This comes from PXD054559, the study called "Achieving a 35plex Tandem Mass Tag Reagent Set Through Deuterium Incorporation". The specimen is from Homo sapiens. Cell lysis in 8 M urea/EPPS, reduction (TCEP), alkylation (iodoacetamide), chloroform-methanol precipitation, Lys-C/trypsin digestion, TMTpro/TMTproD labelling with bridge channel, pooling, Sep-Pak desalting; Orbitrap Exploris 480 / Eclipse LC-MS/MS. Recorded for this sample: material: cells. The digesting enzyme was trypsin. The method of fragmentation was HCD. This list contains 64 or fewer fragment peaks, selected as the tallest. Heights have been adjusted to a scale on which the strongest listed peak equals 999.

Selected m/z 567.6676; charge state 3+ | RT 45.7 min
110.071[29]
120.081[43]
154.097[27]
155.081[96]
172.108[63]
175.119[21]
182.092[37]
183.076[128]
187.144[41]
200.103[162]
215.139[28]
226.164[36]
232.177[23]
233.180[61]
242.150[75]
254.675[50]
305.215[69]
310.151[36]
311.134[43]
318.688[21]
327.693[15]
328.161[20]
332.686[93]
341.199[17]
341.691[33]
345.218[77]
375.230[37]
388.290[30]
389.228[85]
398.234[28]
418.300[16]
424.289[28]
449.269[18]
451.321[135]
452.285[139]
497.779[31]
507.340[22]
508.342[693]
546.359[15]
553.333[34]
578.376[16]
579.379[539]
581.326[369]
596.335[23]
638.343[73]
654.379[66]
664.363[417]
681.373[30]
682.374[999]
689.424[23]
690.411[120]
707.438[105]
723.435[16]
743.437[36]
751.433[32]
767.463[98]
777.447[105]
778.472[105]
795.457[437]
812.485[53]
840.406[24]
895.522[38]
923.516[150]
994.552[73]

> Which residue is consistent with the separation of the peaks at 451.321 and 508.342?
The interval measures 57.021 and matches glycine (G), residue mass 57.021.

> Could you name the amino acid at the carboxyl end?
It is lysine (K).

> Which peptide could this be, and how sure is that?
{"[TMTpro]-FETLQAQAGK[TMTpro]": 0.99}

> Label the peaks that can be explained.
[(682.374, "b3"), (508.342, "y2"), (579.379, "y3"), (795.457, "b4"), (664.363, "b3-H2O"), (581.326, "b2"), (200.103, "int QA"), (923.516, "b5"), (452.285, "b1"), (451.321, "y1"), (690.411, "y4-NH3"), (707.438, "y4"), (778.472, "y5"), (777.447, "b4-H2O"), (767.463, "a4"), (242.150, "int LQ"), (994.552, "b6"), (305.215, "tag ion"), (654.379, "a3"), (172.108, "int QA-CO"), (254.675, "y2^2+"), (120.081, "F immonium"), (187.144, "int TL-CO"), (895.522, "a5"), (226.164, "y1^2+"), (553.333, "a2"), (424.289, "a1"), (215.139, "int TL"), (689.424, "y4-H2O"), (328.161, "int QAQ")]

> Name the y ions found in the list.
y1, y2, y3, y4 and y5.

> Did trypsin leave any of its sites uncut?
Missed sites: 0.

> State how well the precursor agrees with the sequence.
The mass error is +3.3 ppm, as the calculated m/z is 567.6657.